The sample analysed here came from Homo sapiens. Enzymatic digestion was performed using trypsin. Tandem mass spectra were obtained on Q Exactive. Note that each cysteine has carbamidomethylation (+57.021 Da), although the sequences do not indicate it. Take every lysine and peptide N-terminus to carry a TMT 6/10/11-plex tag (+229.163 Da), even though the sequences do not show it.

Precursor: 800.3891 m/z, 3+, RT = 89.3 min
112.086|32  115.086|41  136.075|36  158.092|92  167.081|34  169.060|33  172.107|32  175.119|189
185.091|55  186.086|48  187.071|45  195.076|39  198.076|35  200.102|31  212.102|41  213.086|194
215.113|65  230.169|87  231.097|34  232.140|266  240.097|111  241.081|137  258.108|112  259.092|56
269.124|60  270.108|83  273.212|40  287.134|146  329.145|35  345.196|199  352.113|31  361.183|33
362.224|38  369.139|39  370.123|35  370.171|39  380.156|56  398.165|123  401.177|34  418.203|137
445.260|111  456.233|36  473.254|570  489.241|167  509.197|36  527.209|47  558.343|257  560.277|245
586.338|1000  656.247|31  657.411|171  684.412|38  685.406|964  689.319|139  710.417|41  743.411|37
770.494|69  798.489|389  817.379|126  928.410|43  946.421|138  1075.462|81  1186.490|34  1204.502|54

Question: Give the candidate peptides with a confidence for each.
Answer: DQLVIPDGQEEEQEAAGEGR (0.99)

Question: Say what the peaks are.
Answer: 112.09 imm. R-NH3 | 158.09 y1-NH3 | 169.06 internal GE-H2O | 175.12 y1 | 185.09 internal PD-CO | 186.09 internal GQ | 187.07 internal GE | 200.10 internal AAG | 213.09 internal PD | 215.11 y2-NH3 | 230.17 whole tag | 231.10 internal EE-CO | 232.14 y2 | 240.10 internal QE-H2O | 241.08 internal EE-H2O | 258.11 internal QE | 259.09 internal EE | 270.11 internal PDG | 329.15 internal QEA | 345.20 b1 | 361.18 y3 | 398.17 internal PDGQ | 401.18 y4-NH3 | 418.20 y4 | 445.26 a2 | 473.25 b2 | 489.24 y5 | 527.21 internal PDGQE | 558.34 a3 | 560.28 y6 | 586.34 b3 | 656.25 internal PDGQEE | 657.41 a4 | 685.41 b4 | 689.32 y7 | 770.49 a5 | 798.49 b5 | 817.38 y8 | 928.41 y9-H2O | 946.42 y9 | 1075.46 y10 | 1186.49 y11-H2O | 1204.50 y11

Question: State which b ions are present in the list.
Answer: b1, b2, b3, b4 and b5.

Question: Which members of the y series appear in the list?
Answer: y1, y2, y3, y4, y5, y6, y7, y8, y9, y10 and y11.

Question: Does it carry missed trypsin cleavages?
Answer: Count: 0.

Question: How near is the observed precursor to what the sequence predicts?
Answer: Referenced to the computed m/z of 800.3890, the error is +0.1 ppm.